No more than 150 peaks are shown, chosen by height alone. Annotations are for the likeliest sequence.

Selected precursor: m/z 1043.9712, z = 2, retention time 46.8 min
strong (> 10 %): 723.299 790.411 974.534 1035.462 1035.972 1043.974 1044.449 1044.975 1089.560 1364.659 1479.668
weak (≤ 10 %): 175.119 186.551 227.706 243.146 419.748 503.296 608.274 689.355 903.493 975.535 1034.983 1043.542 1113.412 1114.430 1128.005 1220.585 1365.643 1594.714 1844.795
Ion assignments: 175.12 y1, 243.15 b2, 503.30 y4, 608.27 b5, 689.36 y6, 723.30 b6, 790.41 y7, 903.49 y8, 974.53 y9, 975.54 y9 M+1, 1034.98 parent-H2O++, 1035.46 parent-NH3++, 1035.97 parent-NH3++ M+1, 1043.97 parent++, 1089.56 y10, 1113.41 b10, 1220.59 y11, 1364.66 y13, 1479.67 y14, 1594.71 y15, 1844.80 y17
Peptide: KNSYDDGSMDALTGEQSIR
Est. probability: 99%
Precursor mass error: +0.3 ppm | Bond coverage: 12 of 18

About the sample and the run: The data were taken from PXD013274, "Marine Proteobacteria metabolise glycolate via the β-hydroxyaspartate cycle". The sample was taken from Paracoccus denitrificans PD1222. Conditions of this sample: strain: PD1222; material: cells; time: mid-exponential phase; extract: SDS lysate, tryptic peptides (SP3). Proteolysis was carried out with trypsin. Run on Q Exactive.